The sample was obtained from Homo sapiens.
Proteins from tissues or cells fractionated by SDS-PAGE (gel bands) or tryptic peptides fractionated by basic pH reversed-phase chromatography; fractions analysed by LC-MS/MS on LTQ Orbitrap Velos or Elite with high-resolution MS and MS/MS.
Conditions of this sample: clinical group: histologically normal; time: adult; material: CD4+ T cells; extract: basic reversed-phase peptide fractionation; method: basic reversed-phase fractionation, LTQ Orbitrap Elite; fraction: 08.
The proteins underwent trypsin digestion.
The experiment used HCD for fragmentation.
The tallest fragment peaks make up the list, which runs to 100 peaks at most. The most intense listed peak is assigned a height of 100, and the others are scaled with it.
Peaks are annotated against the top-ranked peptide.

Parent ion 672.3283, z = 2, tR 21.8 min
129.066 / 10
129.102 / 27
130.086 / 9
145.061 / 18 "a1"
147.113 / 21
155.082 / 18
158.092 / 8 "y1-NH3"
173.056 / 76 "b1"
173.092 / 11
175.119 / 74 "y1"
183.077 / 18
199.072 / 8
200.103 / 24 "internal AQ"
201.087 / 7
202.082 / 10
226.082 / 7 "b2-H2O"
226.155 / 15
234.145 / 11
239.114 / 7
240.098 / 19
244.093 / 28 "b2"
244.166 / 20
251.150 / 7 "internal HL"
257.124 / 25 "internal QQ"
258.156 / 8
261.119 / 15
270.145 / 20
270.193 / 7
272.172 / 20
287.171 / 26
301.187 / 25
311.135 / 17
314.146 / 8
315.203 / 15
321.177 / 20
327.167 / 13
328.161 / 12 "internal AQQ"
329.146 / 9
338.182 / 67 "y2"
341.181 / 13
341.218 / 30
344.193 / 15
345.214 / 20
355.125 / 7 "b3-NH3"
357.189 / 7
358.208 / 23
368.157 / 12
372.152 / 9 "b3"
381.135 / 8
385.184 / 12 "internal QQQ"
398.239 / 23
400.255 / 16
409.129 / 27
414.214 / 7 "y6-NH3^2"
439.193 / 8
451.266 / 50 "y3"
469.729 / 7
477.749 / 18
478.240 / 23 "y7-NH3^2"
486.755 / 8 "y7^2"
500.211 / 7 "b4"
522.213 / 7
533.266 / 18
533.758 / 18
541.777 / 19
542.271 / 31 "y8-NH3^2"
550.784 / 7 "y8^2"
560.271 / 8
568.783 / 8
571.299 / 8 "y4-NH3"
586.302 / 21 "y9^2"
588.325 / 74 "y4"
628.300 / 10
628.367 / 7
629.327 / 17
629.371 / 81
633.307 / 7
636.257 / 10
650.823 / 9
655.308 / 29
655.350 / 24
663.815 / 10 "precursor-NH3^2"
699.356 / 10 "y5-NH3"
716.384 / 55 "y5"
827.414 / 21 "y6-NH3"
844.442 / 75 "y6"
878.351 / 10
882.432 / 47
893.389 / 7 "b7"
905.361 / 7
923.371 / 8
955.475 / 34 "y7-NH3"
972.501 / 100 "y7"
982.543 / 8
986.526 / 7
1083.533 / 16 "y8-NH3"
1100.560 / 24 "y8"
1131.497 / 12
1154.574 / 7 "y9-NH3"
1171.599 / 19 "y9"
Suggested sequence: [+43.0058]-EAQQQQHLYR (very strong)
PTMs: carbamylation on the N-terminus
Mass error: +3.2 ppm
Bonds covered: 9 of 9
From protein: CREB-binding protein (CREBBP, Q92793)
Protein positions: 1965-1974
Species: Homo sapiens
Measured neutral mass: 1342.642 Da